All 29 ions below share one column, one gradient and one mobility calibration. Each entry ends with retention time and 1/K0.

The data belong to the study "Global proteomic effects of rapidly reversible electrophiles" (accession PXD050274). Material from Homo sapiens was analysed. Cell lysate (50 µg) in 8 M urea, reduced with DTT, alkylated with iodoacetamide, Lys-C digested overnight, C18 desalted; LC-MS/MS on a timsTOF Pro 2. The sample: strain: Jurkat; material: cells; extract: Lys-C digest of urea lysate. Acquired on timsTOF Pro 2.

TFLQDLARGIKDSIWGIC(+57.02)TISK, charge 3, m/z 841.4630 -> 1/K0 1.019, RT 51.8 min
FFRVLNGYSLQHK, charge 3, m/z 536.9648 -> 1/K0 0.842, RT 29.5 min
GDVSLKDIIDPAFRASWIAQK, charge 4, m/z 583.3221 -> 1/K0 0.820, RT 42.4 min
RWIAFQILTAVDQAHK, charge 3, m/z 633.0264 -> 1/K0 0.922, RT 41.6 min
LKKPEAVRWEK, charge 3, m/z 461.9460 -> 1/K0 0.809, RT 17.9 min
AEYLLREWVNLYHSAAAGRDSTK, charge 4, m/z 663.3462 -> 1/K0 0.907, RT 38.4 min
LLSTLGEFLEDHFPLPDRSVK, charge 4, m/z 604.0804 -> 1/K0 0.874, RT 46.6 min
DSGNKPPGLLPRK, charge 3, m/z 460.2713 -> 1/K0 0.800, RT 19.6 min
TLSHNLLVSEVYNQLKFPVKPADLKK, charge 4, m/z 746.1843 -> 1/K0 0.993, RT 38.0 min
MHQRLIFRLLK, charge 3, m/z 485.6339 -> 1/K0 0.805, RT 27.7 min
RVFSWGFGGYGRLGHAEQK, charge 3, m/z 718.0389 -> 1/K0 0.962, RT 29.7 min
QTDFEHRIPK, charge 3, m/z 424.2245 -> 1/K0 0.727, RT 19.5 min
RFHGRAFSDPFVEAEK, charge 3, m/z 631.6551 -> 1/K0 0.905, RT 25.4 min
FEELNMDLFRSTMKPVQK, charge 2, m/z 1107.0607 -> 1/K0 1.242, RT 36.7 min
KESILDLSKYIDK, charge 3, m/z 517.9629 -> 1/K0 0.832, RT 34.9 min
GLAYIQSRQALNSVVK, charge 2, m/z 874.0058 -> 1/K0 1.170, RT 29.9 min
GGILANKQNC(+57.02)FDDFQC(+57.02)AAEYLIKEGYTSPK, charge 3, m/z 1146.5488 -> 1/K0 1.268, RT 43.7 min
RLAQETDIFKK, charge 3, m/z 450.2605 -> 1/K0 0.759, RT 22.3 min
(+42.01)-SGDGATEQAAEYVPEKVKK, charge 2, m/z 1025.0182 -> 1/K0 1.190, RT 25.2 min
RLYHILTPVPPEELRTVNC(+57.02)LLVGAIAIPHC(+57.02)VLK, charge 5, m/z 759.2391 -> 1/K0 1.063, RT 46.8 min
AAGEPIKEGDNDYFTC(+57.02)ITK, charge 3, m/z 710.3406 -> 1/K0 0.896, RT 29.8 min
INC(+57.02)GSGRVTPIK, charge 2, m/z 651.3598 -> 1/K0 0.957, RT 18.1 min
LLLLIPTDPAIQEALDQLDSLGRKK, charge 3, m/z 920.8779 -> 1/K0 1.095, RT 53.5 min
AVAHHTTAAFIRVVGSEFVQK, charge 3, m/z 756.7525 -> 1/K0 1.040, RT 30.7 min
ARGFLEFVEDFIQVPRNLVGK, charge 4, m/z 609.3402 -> 1/K0 0.884, RT 53.5 min
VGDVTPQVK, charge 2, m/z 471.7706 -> 1/K0 0.807, RT 19.5 min
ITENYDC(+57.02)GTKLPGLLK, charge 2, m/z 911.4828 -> 1/K0 1.142, RT 31.1 min
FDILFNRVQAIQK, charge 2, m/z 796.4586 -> 1/K0 1.071, RT 36.0 min
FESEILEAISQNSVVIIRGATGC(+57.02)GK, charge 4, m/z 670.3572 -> 1/K0 0.944, RT 49.2 min